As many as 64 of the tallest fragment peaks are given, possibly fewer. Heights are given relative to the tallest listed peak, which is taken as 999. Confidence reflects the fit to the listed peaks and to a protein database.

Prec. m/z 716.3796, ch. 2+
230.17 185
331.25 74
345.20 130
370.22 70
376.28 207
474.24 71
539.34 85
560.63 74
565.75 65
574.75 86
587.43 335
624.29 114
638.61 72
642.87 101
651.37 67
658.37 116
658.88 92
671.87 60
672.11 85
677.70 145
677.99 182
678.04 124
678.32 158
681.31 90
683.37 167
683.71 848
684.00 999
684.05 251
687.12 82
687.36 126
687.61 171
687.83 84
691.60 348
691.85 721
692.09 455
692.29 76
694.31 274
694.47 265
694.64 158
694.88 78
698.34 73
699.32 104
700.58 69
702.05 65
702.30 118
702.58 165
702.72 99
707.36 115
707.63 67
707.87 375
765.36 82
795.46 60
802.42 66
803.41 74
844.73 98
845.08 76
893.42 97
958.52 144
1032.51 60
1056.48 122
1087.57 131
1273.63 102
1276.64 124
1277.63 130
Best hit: [+229.1629]-DEYQQYK[+229.1629]
Match probability: 99%
Monoisotopic mass: 1430.7447 Da | Bonds covered: 6 of 6 | Source protein: 60S ribosomal protein L10, putative (PF3D7_1414300, Q8ILV2) | Location: 179-185
Matched peaks: y1 (376.28) | y2 (539.34) | y4 (795.46) | y5 (958.52) | y6 (1087.57) | b1 (345.20) | b2 (474.24) | b4 (765.36) | b5 (893.42) | b6 (1056.48) | precursor-NH3++ (707.87) | intact tag (230.17)

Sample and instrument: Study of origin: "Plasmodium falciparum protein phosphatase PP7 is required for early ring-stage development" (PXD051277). Organism of origin: Plasmodium falciparum 3D7. Proteins were cut into peptides with trypsin. Instrument: Orbitrap Eclipse (fragmentation by CID).